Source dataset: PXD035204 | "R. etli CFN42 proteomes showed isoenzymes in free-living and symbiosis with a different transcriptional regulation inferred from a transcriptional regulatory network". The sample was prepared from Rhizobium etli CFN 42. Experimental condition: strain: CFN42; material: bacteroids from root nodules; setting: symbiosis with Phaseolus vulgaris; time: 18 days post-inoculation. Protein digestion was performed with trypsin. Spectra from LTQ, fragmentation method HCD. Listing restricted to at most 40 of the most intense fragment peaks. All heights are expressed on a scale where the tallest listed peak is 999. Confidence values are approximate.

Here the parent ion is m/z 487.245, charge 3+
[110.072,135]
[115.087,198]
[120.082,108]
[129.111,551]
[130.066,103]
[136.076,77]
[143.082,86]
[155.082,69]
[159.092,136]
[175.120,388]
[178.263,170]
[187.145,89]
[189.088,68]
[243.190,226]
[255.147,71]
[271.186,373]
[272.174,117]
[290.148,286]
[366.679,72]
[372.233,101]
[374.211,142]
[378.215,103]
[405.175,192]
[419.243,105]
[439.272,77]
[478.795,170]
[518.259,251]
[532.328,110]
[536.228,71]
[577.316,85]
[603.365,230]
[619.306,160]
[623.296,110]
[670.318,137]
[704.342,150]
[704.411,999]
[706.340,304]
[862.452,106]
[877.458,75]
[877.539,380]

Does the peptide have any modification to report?
No, none to report.

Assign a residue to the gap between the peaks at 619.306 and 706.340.
Taking the difference yields 87.034, in agreement with serine (S), residue mass 87.032.

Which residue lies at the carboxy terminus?
The residue is arginine (R).

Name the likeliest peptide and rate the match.
AAWSAPGISTLDDR
Posterior probability: 0.99

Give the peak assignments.
115.087: a2
143.082: b2
159.092: imm W
175.120: y1
290.148: y2
405.175: y3
518.259: y4
619.306: y5
623.296: b7-H2O
706.340: y6

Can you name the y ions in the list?
y1, y2, y3, y4, y5 and y6.